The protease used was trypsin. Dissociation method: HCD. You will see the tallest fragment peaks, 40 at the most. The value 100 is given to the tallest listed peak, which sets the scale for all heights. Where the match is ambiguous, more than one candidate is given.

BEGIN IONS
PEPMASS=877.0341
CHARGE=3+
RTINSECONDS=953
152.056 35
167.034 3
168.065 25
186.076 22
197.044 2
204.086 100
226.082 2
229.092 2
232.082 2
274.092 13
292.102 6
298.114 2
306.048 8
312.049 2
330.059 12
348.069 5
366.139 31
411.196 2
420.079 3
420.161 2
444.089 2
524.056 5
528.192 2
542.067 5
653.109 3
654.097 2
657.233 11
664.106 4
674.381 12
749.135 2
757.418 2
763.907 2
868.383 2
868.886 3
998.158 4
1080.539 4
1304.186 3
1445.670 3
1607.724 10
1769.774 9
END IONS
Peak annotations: -
Likeliest peptide: unknown
Observed mass: 2628.080 Da